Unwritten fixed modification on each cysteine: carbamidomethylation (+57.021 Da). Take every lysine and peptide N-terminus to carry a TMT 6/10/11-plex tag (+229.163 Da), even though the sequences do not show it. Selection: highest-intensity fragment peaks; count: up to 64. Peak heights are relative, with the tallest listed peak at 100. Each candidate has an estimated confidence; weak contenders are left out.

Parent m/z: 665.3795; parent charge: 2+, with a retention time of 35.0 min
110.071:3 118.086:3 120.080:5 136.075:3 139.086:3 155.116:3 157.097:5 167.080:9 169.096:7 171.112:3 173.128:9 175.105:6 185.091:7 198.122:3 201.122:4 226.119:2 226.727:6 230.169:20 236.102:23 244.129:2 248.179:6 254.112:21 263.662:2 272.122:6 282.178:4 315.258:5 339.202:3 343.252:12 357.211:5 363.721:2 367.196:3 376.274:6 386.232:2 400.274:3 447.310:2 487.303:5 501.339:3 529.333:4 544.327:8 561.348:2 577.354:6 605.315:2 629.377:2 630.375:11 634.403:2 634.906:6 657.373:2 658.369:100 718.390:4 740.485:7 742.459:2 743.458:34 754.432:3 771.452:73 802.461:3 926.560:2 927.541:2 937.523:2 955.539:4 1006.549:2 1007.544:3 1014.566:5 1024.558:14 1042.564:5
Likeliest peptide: LGSGNLPSSIGV, 99%
PTMs: only the fixed ones
Elemental formula: C55[13C]4H101N14[15N]O19
Backbone bonds with an ion: 10 of 11
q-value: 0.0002
Precursor neutral mass: 1328.744 Da
Order taken from the database: P7-S8
Peak assignments: 658.369 = b5, 771.452 = b6, 743.458 = a6, 254.112 = int PSS-H2O, 230.169 = tag ion, 1024.558 = b9-H2O, 343.252 = b1, 630.375 = a5, 167.080 = int PS-H2O, 173.128 = int SI-CO, 544.327 = b4, 185.091 = int PS, 272.122 = int PSS, 175.105 = y2, 1042.564 = b9, 315.258 = a1, 487.303 = b3, 157.097 = y2-H2O, 357.211 = y4-H2O, 1014.566 = a9, 955.539 = b8, 201.122 = int SI, 400.274 = b2, 754.432 = b6-NH3, 171.112 = int IG, 118.086 = y1, 927.541 = a8, 937.523 = b8-H2O

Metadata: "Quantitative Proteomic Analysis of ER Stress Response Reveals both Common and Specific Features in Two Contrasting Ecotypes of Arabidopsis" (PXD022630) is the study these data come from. The sample material stems from Arabidopsis thaliana. Experimental condition: material: whole seedlings. Peptides were produced with trypsin as the protease. Instrument: Q Exactive (fragmentation by HCD).